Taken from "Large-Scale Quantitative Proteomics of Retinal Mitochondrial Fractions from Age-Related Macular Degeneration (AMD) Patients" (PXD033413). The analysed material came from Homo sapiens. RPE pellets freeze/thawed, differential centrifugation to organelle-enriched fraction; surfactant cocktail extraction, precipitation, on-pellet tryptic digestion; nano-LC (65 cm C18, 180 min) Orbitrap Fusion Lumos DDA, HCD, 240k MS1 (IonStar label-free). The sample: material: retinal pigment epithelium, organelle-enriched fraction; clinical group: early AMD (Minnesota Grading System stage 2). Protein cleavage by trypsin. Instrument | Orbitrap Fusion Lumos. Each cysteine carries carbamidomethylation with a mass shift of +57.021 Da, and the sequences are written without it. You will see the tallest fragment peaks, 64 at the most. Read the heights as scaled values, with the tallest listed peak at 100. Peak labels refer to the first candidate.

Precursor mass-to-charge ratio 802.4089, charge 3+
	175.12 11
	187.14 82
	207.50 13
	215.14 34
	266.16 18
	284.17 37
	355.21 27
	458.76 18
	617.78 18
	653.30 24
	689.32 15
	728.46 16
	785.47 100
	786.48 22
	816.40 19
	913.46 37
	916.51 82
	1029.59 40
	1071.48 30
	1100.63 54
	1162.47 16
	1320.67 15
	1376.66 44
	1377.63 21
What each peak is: 187.14 -> a(2); 215.14 -> b(2); 266.16 -> y(2)-18; 284.17 -> y(2); 355.21 -> y(3); 458.76 -> y(8)(2+); 617.78 -> b(11)(2+); 653.30 -> b(12)(2+); 728.46 -> y(6); 785.47 -> y(7); 916.51 -> y(8); 1029.59 -> y(9); 1071.48 -> b(10); 1100.63 -> y(10); 1376.66 -> b(13)
Best match: TLDDTKPEGNYAAIMGFILAHK (0.90)
PTMs: none
Formula: C108H169N27O33S
Error: -2.0 ppm
Explained intensity: 79%
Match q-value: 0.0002
Organism: Homo sapiens
Peptide ends: one end was not made by the enzyme
Residues the ladder does not order: T1-L2, D3-N10, F17-L19, H21-K22